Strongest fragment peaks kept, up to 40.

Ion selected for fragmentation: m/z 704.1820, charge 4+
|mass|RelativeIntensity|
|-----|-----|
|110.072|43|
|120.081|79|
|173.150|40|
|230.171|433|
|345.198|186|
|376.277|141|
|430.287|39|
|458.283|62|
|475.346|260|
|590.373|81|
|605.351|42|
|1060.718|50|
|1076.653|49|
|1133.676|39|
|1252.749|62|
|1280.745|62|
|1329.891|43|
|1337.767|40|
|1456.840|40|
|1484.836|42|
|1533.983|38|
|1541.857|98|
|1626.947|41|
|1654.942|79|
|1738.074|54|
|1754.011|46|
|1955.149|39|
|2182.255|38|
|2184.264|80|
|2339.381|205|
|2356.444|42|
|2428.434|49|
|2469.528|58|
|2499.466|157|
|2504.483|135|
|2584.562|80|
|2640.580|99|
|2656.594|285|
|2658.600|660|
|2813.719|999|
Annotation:
- 376.277: y1 +K(+229.16)
- 475.346: y2 +V
- 590.373: y3 +D
- 1060.718: y5 +K(+229.16)L
- 1329.891: y8 +GLV
- 1533.983: y10 +GF
- 1738.074: y12 +GF
- 2356.444: y15 +FNK(+229.16)
- 2469.528: y16 +I
- 345.198: b1 +(+229.16)-D
- 458.283: b2 +I
- 605.351: b3 +F
- 1076.653: b5 +NK(+229.16)
- 1133.676: b6 +G
- 1280.745: b7 +F
- 1337.767: b8 +G
- 1484.836: b9 +F
- 1541.857: b10 +G
- 1654.942: b11 +L
- 1754.011: b12 +V
- 2339.381: b15 +K(+229.16)LD
- 430.287: a2
- 1252.749: a7
- 1456.840: a9
- 1626.947: a11
- 2813.719: prec
- 120.081: immonium F
- 230.171: tag ion
Peptide: (+229.16)-DIFNK(+229.16)GFGFGLVK(+229.16)LDVK(+229.16) [99%]
Modifications: a TMT 6/10/11-plex tag on the N-terminus, a TMT 6/10/11-plex tag on K5, a TMT 6/10/11-plex tag on K13 and a TMT 6/10/11-plex tag on K17; Formula: C123[13C]16H221N25[15N]4O31; Calculated monoisotopic mass: 2812.7026 Da; Error: -1.3 ppm; Intensity explained: 67%; Bond coverage: 14 of 16; From protein: Non-selective voltage-gated ion channel VDAC2 (VDAC2, P45880); Observed mass: 2812.699 Da; Order taken from the database: N4-K5, K13-L14

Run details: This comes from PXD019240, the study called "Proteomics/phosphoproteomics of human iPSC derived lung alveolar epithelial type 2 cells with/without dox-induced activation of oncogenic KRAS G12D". Sample organism: Homo sapiens. Human iPSC-derived alveolar epithelial type 2 cells (iAEC2s) engineered with a doxycycline-inducible oncogenic KRAS G12D cassette were used to model the earliest events of lung adenocarcinoma initiation. Dox-exposed and vehicle-exposed cells were compared by TMT-labelled deep proteomics and phosphoproteomics; all eight samples were pooled in one TMT set, so every run holds both conditions. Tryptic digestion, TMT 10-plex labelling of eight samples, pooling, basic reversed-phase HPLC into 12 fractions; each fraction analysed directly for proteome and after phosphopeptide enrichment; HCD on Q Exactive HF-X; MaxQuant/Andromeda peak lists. Sample details: strain: iPSC line with NKX2-1 GFP and SFTPC tdTomato reporters; material: iPSC-derived alveolar epithelial type 2 cells; genotype: doxycycline-inducible KRAS G12D in AAVS1; extract: whole proteome; tmt mix: doxycycline vs vehicle. Digestion enzyme: trypsin. Instrument of acquisition: Q Exactive HF-X. Processing: isotope clusters collapsed and converted to charge 1; other peaks left as measured.